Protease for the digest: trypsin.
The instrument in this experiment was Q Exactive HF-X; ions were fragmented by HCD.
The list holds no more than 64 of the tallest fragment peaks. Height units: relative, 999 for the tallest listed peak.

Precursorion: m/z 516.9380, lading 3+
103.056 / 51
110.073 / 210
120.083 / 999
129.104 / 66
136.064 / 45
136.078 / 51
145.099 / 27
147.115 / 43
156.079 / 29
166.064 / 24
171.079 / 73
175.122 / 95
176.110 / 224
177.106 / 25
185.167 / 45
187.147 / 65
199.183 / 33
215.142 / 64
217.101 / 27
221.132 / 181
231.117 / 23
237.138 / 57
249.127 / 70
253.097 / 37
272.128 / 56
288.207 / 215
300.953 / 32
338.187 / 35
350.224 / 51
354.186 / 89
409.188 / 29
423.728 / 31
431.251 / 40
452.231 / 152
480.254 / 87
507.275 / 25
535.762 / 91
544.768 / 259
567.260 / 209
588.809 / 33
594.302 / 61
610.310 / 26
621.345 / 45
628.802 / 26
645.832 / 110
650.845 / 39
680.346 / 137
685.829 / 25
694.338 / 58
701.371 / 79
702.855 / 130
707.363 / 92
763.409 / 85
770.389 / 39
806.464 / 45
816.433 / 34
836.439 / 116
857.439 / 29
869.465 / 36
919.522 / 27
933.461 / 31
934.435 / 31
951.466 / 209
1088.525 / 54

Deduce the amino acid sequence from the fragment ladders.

The precursor ion at m/z 516.9380 carries charge 3+, so its neutral mass is 1547.792 Da.

y series read C-terminus first; origin at water plus a proton (19.018):
y1 175.122: +156.104 = R
y2 338.187: +163.065 = Y
y3 452.231: +114.044 = N
y4 567.260: +115.029 = D
y5 680.346: +113.086 = L/I
y 836.439: +156.093 = possibly R, or G + V (order not shown)
y 951.466: +115.027 = a mass that would fit D
y 1088.525: +137.059 = H
From the final y ion to the whole peptide (MH+): 460.27 = an open gap

We read the b series from the N-terminus, starting from a proton (1.007):
b2 249.127: +248.120 = possibly F + T (order not shown)
b 770.389: +521.262 = an open gap
b 869.465: +99.076 = V

b 249.127 plus y 1088.525 differs from the neutral mass plus two protons by 212.15 = possibly L/I + V (order not shown)
b 770.389 plus y 836.439 differs from the neutral mass plus two protons by 57.02 = G

These steps get as far as [248.120 Da][212.15 Da]H[115.027 Da]GVLDNYR, leaving the gaps open. Any L could be I.

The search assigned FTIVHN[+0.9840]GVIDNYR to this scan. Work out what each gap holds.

248.120: FT, 248.116 by calculation
212.15: IV, 212.152 by calculation
115.027: N[+0.9840], 115.027 by calculation
Calculated mass 1547.773 Da; observed 1547.792 Da.

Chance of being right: 99%
Peak assignments:
| m/z | ion |
|---|---|
| 110.07 | imm(H) |
| 120.08 | imm(F) |
| 136.08 | imm(Y) |
| 175.12 | y1 |
| 187.15 | int. TI-CO |
| 215.14 | int. TI |
| 221.13 | a2 |
| 231.12 | b2-H2O |
| 237.14 | int. VH |
| 249.13 | b2 |
| 253.10 | int. HN[+0.9840] |
| 272.13 | int. N[+0.9840]GV |
| 338.19 | y2 |
| 350.22 | int. IVH |
| 409.19 | int. VHN[+0.9840]G |
| 452.23 | y3 |
| 535.76 | y9-H2O^2 |
| 544.77 | y9^2 |
| 567.26 | y4 |
| 594.30 | y10^2 |
| 650.85 | y11^2 |
| 680.35 | y5 |
| 701.37 | y12^2 |
| 770.39 | b7 |
| 836.44 | y7 |
| 869.47 | b8 |
| 933.46 | y8-H2O |
| 934.44 | y8-NH3 |
| 951.47 | y8 |
| 1088.53 | y9 |